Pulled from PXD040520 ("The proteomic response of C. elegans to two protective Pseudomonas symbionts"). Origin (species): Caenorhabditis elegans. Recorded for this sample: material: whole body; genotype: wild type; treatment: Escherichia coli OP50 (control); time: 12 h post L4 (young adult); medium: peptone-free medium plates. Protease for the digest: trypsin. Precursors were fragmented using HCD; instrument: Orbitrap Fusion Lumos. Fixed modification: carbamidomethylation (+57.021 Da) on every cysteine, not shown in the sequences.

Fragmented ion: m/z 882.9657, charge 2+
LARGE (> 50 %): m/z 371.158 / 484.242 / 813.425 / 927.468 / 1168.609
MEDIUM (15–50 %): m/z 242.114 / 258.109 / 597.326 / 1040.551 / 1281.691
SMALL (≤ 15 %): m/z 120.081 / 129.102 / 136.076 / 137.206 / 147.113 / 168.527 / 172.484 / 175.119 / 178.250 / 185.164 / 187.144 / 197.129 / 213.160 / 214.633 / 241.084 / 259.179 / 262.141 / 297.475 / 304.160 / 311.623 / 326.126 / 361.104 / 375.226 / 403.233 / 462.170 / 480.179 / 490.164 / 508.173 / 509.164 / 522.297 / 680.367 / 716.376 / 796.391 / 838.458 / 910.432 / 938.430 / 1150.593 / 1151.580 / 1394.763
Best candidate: [+42.0106]-AQELIQLNPGQQVER (prob. 0.99)
PTMs: acetylation on the N-terminus | Chemical formula: C75H125N23O26 | Calculated monoisotopic mass: 1763.9166 Da | Error: +0.1 ppm | From protein: non-specific serine/threonine protein kinase (ttbk-8.2, Q18553) | Protein positions: 2-16 | Order taken from the database: A1-Q2, G10-Q12
Peak identities: b3 371.158, y7 813.425, b4 484.242, y8 927.468, y10 1168.609, y9 1040.551, y11 1281.691, b2 242.114, b5 597.326, internal QE 258.109, y10-NH3 1151.580, y7-NH3 796.391, y1 175.119, y8-NH3 910.432, y2 304.160, y10-H2O 1150.593, y3 403.233, y6 716.376